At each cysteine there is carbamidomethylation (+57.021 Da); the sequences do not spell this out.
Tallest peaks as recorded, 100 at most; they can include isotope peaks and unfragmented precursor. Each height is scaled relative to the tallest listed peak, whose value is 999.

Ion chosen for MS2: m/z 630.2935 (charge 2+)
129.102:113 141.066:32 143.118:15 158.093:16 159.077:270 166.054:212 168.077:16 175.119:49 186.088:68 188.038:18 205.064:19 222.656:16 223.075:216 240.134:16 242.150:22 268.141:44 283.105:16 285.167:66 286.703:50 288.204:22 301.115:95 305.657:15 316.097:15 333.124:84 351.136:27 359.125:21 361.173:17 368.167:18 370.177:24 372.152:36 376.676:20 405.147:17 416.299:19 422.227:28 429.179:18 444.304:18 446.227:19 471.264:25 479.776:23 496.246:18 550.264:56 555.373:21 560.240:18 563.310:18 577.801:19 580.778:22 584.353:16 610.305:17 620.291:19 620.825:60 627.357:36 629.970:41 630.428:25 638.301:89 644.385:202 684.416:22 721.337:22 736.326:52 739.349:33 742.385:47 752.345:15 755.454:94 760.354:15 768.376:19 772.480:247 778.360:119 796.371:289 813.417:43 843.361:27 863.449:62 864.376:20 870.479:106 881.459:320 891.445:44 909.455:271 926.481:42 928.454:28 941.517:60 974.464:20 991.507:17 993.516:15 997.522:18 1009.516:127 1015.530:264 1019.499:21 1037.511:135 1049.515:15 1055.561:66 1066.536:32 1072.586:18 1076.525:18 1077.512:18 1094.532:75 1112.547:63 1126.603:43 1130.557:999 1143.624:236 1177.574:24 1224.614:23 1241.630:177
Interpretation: QRHSETGLQGM(+15.99), confident
Mods: oxidation on M11; Formula: C49H82N18O19S; Intensity explained: 39%; From protein: Complex I-B14.7 (nduf-11, Q17512); Neutral mass: 1258.572 Da
Assigned peaks: y2-CH4SO (159.077), y1 (166.054), y2-H2O (205.064), y2 (223.075), b2-NH3 (268.141), b2 (285.167), y3-H2O (333.124), y3 (351.136), b6-H2O 2+ (361.173), b6 2+ (370.177), b3 (422.227), b8-H2O 2+ (446.227), a5 (610.305), b5-H2O (620.291), b5 (638.301), b6-H2O (721.337), b6 (739.349), a7 (768.376), b7-H2O (778.360), b7 (796.371), a8 (881.459), b8-H2O (891.445), b8 (909.455), a9 (1009.516), b9-H2O (1019.499), b9 (1037.511), a10 (1066.536), b10-H2O (1076.525), b10-NH3 (1077.512), b10 (1094.532)

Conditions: organism=Caenorhabditis elegans. The digesting enzyme was chymotrypsin.